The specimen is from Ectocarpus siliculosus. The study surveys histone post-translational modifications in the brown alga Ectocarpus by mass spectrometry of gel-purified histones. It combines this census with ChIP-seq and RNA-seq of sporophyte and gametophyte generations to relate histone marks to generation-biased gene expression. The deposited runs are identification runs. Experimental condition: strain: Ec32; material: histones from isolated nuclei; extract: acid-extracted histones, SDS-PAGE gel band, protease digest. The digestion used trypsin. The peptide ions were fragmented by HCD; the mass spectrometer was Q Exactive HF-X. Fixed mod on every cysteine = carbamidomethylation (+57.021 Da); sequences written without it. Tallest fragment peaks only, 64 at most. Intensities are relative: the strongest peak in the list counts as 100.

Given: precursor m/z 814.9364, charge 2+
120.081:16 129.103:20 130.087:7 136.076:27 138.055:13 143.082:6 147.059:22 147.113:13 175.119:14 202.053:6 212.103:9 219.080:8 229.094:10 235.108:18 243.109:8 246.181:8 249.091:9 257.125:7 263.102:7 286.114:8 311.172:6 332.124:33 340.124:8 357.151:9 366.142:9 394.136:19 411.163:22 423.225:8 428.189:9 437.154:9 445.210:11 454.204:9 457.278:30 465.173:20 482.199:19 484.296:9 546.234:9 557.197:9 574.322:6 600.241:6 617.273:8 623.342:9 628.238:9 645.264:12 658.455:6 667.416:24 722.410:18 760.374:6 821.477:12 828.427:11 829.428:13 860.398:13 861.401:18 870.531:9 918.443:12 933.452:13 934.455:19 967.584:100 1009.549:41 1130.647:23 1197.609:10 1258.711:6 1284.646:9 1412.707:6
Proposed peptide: AANNGAYPPDLSLVVK
Posterior probability: 99%
Lower-ranked matches: none close
Monoisotopic mass: 1627.8570 Da
Mass error: +0.8 ppm
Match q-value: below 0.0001
Species: Ectocarpus siliculosus
Precursor neutral mass: 1627.858 Da
Ion assignments:
147.113,y1 +K
246.181,y2 +V
658.455,y6
870.531,y8 +PD
967.584,y9 +P
484.296,y9(2+)
1130.647,y10 +Y
1258.711,y12 +GA
143.082,b2 +AA
257.125,b3 +N
428.189,b5 +NG
129.103,y1-H2O
130.087,y1-NH3
411.163,b5-NH3
482.199,b6-NH3
645.264,b7-NH3
243.109,int. NGA
286.114,int. NNG
357.151,int. ANNG
423.225,int. PPDL
623.342,int. PPDLSL
136.076,Y immonium
Probable second peptide in the scan: AM[+15.9949]QSGMPSFQIYVR (2+, m/z 815.89): y1 175.119, b2 219.080, y8 1009.549, y10 1197.609, y11 1284.646, y12 1412.707